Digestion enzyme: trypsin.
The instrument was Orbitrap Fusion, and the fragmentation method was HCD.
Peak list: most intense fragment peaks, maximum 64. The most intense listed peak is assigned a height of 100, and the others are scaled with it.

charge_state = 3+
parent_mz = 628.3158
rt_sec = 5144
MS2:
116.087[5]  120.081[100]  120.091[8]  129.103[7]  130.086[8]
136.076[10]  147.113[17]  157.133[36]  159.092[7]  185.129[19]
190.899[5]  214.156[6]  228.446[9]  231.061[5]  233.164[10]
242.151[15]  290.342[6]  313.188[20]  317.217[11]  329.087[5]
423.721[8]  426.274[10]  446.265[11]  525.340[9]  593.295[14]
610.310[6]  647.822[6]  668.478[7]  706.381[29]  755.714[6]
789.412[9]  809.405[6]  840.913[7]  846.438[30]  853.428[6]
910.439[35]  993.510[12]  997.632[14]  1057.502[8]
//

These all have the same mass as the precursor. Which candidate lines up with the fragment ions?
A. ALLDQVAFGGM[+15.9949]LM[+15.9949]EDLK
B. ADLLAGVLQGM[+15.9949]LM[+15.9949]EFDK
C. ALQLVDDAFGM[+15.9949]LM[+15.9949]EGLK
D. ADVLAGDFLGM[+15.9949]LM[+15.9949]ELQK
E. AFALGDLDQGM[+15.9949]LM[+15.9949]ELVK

Answer: C
b and y ions with a match: 2 for A, 1 for B, 12 for C, 1 for D and 1 for E.

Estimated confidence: secure
Labelled peaks: 120.081 (imm. F), 129.103 (y1-H2O), 130.086 (y1-NH3), 147.113 (y1), 157.133 (a2), 185.129 (b2), 214.156 (int LQ-CO), 231.061 (int DD), 242.151 (int LQ), 313.188 (b3), 317.217 (y3), 426.274 (b4), 446.265 (y4), 525.340 (b5), 593.295 (y5), 706.381 (y6), 809.405 (b8-NH3), 840.913 (y15-H2O^2), 846.438 (y8-CH4SO), 853.428 (y7), 910.439 (y8), 993.510 (y9-CH4SO), 1057.502 (y9)